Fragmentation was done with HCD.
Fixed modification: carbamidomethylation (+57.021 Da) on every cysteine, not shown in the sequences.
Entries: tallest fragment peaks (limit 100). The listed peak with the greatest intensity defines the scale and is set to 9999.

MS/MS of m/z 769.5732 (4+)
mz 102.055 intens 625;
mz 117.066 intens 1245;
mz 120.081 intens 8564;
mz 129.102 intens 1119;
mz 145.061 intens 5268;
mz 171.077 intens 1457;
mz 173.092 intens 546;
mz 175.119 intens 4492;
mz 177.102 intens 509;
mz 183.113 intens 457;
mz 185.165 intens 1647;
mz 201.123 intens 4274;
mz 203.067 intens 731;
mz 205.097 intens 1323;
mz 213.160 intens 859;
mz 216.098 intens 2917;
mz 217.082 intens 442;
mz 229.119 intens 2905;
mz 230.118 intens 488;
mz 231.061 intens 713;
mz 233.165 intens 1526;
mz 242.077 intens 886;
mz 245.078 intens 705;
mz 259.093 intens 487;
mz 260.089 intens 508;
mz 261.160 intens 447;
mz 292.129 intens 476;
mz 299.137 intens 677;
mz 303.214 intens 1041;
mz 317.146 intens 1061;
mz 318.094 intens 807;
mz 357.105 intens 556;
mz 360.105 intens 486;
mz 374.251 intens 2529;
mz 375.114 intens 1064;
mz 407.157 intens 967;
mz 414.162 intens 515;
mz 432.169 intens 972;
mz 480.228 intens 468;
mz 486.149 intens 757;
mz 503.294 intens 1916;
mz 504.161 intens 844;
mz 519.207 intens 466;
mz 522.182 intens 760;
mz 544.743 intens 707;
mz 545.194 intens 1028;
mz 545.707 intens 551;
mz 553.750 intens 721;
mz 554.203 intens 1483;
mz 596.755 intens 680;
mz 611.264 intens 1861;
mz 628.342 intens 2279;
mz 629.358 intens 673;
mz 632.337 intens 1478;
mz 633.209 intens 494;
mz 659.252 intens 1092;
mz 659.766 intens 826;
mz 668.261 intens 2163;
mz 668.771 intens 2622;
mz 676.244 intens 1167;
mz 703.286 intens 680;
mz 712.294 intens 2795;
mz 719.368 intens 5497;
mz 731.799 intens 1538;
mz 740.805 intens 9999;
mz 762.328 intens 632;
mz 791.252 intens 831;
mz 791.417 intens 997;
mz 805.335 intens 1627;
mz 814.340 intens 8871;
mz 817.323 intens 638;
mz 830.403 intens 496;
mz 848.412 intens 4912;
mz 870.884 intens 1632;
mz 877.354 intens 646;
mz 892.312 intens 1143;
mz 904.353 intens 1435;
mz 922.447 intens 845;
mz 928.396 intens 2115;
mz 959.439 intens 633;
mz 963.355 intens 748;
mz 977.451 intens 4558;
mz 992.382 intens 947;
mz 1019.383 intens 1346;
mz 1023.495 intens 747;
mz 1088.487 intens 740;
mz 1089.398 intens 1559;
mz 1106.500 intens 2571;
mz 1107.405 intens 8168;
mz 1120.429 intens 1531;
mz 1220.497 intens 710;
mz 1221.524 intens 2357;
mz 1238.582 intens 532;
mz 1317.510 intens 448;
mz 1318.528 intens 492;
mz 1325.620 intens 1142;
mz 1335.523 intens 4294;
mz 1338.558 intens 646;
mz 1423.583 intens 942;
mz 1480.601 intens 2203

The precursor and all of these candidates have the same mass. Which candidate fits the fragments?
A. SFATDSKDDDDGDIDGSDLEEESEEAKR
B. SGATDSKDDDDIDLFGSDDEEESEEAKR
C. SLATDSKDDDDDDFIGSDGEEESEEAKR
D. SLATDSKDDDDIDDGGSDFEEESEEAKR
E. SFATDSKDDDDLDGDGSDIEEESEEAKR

The answer is B, SGATDSKDDDDIDLFGSDDEEESEEAKR. Per candidate, the matched b and y ions number 10 for A, 32 for B, 11 for C, 11 for D and 10 for E.

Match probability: 99%
Peak identities:
740.805 y13^2
814.340 y14^2
120.081 imm F
1107.405 b11
719.368 y6
145.061 b2
848.412 y7
977.451 y8
175.119 y1
1335.523 b13
201.123 internal DI-CO
216.098 b3
229.119 internal DI
712.294 y12^2
1106.500 y9
374.251 y3
1221.524 y10
1480.601 y13
668.261 b13^2
928.396 y16^2
503.294 y4
611.264 y10^2
870.884 y15^2
805.335 y14-H2O^2
1089.398 b11-H2O
731.799 y13-H2O^2
233.165 internal LF-CO
554.203 b11^2
632.337 y5
205.097 internal FG
117.066 a2
659.252 b13-H2O^2
375.114 internal GSDD
317.146 b4
303.214 y2
432.169 b5
407.157 internal FGSD
992.382 b10
1423.583 y12
242.077 internal GSD-H2O
318.094 internal SDD
1088.487 y9-H2O
203.067 internal DS
553.750 y9^2
231.061 internal DD
1220.497 b12
544.743 y9-H2O^2
245.078 internal DE
703.286 y12-H2O^2
299.137 b4-H2O
877.354 b9
959.439 y8-H2O
762.328 b8
102.055 imm E
173.092 internal AT
414.162 b5-H2O
177.102 internal FG-CO
260.089 internal GSD
830.403 y7-H2O
1318.528 y11-H2O
259.093 internal EE
360.105 internal DDE
292.129 internal FGS
480.228 y8-H2O^2
519.207 b6
1317.510 b13-H2O
261.160 internal LF
217.082 internal TD